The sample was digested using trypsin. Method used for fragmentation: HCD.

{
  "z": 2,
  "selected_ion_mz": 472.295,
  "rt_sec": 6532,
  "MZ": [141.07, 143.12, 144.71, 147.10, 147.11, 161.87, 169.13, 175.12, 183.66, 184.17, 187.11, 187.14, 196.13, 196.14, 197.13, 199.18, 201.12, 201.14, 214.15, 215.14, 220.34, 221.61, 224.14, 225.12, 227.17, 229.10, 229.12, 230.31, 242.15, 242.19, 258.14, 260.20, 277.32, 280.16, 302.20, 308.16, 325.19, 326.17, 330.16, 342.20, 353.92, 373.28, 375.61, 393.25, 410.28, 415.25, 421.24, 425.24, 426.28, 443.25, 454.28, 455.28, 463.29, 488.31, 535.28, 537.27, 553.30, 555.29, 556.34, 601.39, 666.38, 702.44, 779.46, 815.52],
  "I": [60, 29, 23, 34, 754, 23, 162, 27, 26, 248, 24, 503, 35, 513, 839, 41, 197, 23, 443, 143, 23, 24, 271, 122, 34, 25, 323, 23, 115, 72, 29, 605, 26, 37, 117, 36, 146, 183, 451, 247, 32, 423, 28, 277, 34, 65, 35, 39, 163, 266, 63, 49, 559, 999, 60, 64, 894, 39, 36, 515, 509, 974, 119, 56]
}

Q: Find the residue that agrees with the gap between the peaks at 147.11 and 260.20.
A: The spacing of 113.09 matches leucine or isoleucine (L/I), whose residue mass is 113.08.

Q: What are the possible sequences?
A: QLTIDLLK, high

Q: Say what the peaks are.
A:
y4 488.31
y6 702.44
b5-H2O 553.30
LT-H2O internal 197.13
y1 147.11
y2 260.20
prec-H2O(2+) 463.29
y5 601.39
b6-H2O 666.38
LT-CO internal 187.14
TID internal 330.16
a2 214.15
y3 373.28
ID internal 229.12
b2-H2O 224.14
LTID internal 443.25
IDL internal 342.20
ID-CO internal 201.12
b3-NH3 326.17
b3-H2O 325.19
LT internal 215.14
b2-NH3 225.12
b7-H2O 779.46
b2 242.15
y2-H2O 242.19
y7 815.52
LL-CO internal 199.18
LL internal 227.17

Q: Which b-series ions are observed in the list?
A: b2.

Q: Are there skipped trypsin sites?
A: No site was missed.